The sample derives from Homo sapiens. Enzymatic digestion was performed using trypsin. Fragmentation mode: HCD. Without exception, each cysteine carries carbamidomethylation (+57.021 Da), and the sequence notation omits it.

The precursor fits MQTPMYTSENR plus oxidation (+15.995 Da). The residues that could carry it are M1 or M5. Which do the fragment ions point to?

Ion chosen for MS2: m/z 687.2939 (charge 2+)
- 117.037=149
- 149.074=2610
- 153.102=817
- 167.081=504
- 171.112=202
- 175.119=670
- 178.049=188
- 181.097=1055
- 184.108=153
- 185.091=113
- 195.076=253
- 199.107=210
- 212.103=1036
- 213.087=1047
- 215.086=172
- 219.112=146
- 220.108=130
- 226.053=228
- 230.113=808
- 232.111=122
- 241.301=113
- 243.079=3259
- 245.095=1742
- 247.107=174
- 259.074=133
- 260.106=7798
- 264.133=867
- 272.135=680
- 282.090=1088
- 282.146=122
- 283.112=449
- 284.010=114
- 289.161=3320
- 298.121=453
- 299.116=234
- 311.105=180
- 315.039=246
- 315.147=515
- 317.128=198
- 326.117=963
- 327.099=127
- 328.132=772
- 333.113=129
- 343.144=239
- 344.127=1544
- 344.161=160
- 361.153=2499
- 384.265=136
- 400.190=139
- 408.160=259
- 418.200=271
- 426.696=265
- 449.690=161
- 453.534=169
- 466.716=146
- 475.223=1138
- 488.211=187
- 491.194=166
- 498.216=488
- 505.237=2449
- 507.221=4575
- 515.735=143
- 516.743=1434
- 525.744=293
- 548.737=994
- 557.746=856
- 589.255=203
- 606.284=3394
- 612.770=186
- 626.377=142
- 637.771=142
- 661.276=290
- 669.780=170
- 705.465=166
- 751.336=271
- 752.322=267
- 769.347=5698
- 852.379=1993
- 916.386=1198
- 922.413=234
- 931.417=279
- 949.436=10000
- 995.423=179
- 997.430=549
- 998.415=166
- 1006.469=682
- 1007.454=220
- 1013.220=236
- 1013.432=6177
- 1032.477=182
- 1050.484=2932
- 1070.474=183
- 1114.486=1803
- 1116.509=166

The modification must be on M5, not on M1, to fit b2+ at 260.106, y8++ at 507.221 and y8+ at 1013.432. Answer: M5 (MQTPM(ox)YTSENR).

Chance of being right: 0.99
Fragment ions:
| m/z | ion |
|---|---|
| 949.44 | y8-CH4SO+ |
| 260.11 | b2+ |
| 1013.43 | y8+ |
| 769.35 | y6+ |
| 507.22 | y8++ |
| 606.28 | y5+ |
| 289.16 | y2+ |
| 243.08 | b2-NH3+ |
| 1050.48 | y9-CH4SO+ |
| 361.15 | b3+ |
| 505.24 | y4+ |
| 852.38 | y7-CH4SO+ |
| 1114.49 | y9+ |
| 245.10 | internal PM(ox) |
| 344.13 | b3-NH3+ |
| 916.39 | y7+ |
| 475.22 | y8-CH4SO++ |
| 181.10 | internal TP-H2O |
| 212.10 | internal QT-H2O |
| 548.74 | y9-H2O++ |
| 557.75 | y9++ |
| 230.11 | internal QT |
| 272.14 | y2-NH3+ |
| 175.12 | y1+ |
| 498.22 | y8-H2O++ |
| 283.11 | internal M(ox)Y-CO |
| 525.74 | y9-CH4SO++ |
| 418.20 | y3+ |
| 751.34 | y6-H2O+ |
| 752.32 | y6-NH3+ |
| 408.16 | internal PM(ox)Y |
| 343.14 | b3-H2O+ |
| 199.11 | internal TP |
| 589.26 | y5-NH3+ |
| 171.11 | internal TP-CO |
| 488.21 | y4-NH3+ |
| 612.77 | y10-H2O++ |
| 311.11 | internal M(ox)Y |
| 995.42 | y8-H2O+ |
| 449.69 | y7-H2O++ |
| 400.19 | y3-H2O+ |
| 232.11 | a2+ |